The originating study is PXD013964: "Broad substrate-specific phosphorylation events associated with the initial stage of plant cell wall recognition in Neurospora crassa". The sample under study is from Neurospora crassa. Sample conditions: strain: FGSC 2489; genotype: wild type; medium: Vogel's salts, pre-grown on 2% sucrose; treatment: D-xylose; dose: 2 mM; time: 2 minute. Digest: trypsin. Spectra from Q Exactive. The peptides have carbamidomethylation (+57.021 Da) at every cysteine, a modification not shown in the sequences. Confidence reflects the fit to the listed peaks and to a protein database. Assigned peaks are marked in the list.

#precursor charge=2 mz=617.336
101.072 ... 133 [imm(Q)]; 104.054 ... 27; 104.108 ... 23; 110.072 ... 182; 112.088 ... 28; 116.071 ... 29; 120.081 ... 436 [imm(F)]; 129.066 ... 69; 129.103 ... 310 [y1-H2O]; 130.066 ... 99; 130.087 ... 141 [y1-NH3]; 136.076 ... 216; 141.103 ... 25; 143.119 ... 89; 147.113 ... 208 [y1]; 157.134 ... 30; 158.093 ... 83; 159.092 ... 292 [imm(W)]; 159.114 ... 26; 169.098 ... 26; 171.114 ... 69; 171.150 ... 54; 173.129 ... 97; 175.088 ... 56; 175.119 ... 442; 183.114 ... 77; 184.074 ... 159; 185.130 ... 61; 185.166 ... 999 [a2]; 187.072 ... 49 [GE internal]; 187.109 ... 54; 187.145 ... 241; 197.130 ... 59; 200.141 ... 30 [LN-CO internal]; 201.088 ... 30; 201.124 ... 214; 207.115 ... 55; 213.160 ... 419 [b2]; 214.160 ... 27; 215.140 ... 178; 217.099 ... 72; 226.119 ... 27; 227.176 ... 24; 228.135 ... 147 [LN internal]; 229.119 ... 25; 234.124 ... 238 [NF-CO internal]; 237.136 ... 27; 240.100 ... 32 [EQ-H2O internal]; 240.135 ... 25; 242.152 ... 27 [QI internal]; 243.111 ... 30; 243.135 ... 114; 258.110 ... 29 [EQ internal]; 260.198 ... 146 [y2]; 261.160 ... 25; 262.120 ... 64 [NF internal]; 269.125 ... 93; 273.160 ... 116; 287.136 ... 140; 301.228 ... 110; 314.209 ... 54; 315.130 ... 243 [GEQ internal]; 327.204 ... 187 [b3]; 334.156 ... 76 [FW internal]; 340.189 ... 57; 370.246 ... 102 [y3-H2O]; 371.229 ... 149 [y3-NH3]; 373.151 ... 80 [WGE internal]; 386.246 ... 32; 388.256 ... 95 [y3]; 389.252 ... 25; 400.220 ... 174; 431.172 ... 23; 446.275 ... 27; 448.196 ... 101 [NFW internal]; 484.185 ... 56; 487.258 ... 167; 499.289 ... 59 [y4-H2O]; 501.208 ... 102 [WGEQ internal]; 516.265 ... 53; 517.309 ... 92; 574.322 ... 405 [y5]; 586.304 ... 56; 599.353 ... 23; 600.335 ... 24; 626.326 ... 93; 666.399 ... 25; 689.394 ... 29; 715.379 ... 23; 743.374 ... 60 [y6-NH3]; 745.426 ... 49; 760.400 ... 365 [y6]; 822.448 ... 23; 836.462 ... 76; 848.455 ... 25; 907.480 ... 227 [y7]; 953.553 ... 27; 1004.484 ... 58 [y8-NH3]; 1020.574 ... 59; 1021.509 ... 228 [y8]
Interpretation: VLNFWGEQIK, 99%
Molecular formula: C59H88N14O15 | Matched intensity: 56% | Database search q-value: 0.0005 | From protein: MMS19 nucleotide excision repair protein (NCU00964, Q7SGF8) | Organism: Neurospora crassa | Observed mass: 1232.657 Da | Order not shown by the fragments: V1-L2, G6-E7